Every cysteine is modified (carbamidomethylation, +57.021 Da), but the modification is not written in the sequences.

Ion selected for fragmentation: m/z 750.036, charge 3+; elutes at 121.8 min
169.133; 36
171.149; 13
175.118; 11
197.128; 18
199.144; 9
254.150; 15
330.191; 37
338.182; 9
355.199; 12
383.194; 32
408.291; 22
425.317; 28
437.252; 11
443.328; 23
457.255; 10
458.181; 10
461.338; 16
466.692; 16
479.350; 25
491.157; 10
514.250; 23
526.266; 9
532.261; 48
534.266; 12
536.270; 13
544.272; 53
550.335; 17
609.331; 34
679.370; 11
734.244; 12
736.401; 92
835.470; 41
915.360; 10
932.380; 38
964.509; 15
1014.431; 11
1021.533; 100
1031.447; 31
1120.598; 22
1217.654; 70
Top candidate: VVDQNM[Oxidation]NDVPVGEVGEIVYR
Confidence: near certain
Molecular formula: C96H154N26O34S
Share of listed intensity explained: 63%
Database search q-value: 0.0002
From protein: Probable fatty-acid-CoA ligase FadD5 (Fatty-acid-CoA synthetase) (Fatty-acid-CoA synthase) (fadD5, O07411)
Position in protein: 367-386
Taxon: Mycobacterium tuberculosis
Neutral mass: 2247.086 Da
Matched peaks: 1021.533 = y9 | 736.401 = y6 | 1217.654 = y11 | 835.470 = y7 | 932.380 = b8 | 169.133 = int(VP-28) | 609.331 = y11^2+ | 383.194 = int(PVGE) | 1031.447 = b9 | 1120.598 = y10 | 197.128 = int(VP) | 550.335 = y4 | 254.150 = int(PVG) | 964.509 = y8 | 171.149 = a2 | 175.118 = y1 | 1014.431 = b9-17 | 437.252 = y3 | 491.157 = int(NM[Oxidation]ND) | 915.360 = b8-17 | 338.182 = y2 | 199.144 = b2

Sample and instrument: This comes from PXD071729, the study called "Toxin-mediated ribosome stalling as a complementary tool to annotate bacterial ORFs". Derived from Mycobacterium tuberculosis H37Rv. Proteolysis: trypsin. Mass spectrometer: Orbitrap Eclipse.